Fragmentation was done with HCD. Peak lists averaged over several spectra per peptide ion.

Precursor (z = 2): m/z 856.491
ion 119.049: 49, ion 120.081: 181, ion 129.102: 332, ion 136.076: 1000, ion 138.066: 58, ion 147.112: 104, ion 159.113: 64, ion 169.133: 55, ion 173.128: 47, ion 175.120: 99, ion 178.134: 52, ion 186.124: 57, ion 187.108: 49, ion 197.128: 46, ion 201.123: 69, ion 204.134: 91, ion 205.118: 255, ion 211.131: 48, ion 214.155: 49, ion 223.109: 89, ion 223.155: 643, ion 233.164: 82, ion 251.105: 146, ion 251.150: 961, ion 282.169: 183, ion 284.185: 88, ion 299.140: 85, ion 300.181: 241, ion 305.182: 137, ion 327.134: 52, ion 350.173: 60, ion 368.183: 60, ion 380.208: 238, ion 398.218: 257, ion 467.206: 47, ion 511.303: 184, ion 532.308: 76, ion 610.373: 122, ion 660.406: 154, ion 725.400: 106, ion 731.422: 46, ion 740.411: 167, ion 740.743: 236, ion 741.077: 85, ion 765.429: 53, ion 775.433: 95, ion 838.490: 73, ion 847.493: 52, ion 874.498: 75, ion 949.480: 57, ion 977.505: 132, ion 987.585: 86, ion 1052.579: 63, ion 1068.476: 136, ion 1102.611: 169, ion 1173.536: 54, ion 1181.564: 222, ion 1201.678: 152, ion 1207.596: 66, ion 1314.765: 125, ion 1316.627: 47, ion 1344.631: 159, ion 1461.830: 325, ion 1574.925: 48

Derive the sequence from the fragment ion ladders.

The precursor is at m/z 856.491, its charge is 2+, and its neutral mass is 1710.967 Da.

y-ion ladder, read starting at the C-terminus, from H2O plus a proton (19.018):
y1 147.112: +128.094 = K
y2 204.134: +57.022 = G
y3 305.182: +101.048 = T
y5 532.308: +227.126 = a gap that could be A + R, or L/I + N, or Q + V
y6 660.406: +128.098 = K
y7 775.433: +115.027 = D
y8 874.498: +99.065 = V
y9 987.585: +113.087 = L/I
y10 1102.611: +115.026 = D
y11 1201.678: +99.067 = V
y12 1314.765: +113.087 = L/I
y13 1461.830: +147.065 = F
y14 1574.925: +113.095 = L/I
The last y ion falls 137.05 short of MH+, which corresponds to H

Series: b; read from: N-terminus; start: a proton (1.007):
b2 251.150: +250.143 = a gap that could be H + L/I
b3 398.218: +147.068 = F
b4 511.303: +113.085 = L/I
b5 610.373: +99.070 = V
b6 725.400: +115.027 = D
b7 838.490: +113.090 = L/I
b9 1052.579: +214.089 = a gap that could be D + V

Reading, N- to C-terminus: HLFLVDLVDK[gap 227.126]TGK (unresolved stretches are given as masses). I and L are not distinguished.

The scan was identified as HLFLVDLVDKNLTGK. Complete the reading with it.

227.126 Da is NL, whose residues add up to 227.127.
The peptide's calculated mass is 1710.967 Da.

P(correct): 0.99
Fragment assignments:
251.15	b2
223.16	a2
129.10	y1-H2O
1461.83	y13
398.22	b3
380.21	b3-H2O
511.30	b4
120.08	imm F
1102.61	y10
660.41	y6
1201.68	y11
305.18	y3
1314.77	y12
610.37	b5
725.40	b6
147.11	y1
775.43	y7
204.13	y2
987.59	y9
532.31	y5
874.50	y8
838.49	b7
1052.58	b9
186.12	y2-H2O
847.49	precursor-H2O++
187.11	y2-NH3
1574.93	y14
731.42	y13++